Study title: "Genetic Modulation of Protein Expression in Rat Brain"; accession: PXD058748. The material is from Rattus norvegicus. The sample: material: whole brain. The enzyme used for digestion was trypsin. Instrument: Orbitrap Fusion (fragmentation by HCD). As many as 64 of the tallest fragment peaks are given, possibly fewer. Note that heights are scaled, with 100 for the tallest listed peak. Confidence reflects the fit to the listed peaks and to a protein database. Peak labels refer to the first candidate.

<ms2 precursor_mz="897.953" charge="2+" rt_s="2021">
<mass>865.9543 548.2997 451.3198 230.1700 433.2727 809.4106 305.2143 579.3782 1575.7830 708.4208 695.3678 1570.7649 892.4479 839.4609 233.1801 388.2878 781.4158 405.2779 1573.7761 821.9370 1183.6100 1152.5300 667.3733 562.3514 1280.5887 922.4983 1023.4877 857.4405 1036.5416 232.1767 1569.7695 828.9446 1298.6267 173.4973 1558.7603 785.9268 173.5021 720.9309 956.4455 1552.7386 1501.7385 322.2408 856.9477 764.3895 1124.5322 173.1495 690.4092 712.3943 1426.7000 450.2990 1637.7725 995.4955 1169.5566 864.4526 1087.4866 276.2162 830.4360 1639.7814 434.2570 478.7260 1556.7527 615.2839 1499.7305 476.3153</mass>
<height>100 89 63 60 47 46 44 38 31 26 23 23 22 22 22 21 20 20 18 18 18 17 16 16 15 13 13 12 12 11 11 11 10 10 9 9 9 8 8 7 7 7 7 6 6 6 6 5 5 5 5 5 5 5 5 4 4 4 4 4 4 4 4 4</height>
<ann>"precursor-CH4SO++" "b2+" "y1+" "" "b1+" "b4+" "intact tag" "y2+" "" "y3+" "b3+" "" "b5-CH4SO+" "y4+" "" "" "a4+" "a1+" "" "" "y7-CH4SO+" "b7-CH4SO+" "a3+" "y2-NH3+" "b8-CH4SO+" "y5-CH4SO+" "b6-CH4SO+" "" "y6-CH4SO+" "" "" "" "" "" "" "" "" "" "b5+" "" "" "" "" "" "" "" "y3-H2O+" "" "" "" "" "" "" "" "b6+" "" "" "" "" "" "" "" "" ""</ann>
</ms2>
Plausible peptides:
#1 [+304.2071]-QDFNM[+15.9949]MEQK[+304.2071] (firm, 99%)
Modifications: a TMTpro tag on the N-terminus, oxidation on M5 and a TMTpro tag on K9 | Molecular formula: C64[13C]14H125N15[15N]4O24S2 | Calculated mass: 1793.8937 Da | Matched intensity: 63% | Bond coverage: 8 of 8 | Organism: Rattus norvegicus | Precursor neutral mass: 1793.891 Da | Residues the ladder does not order: none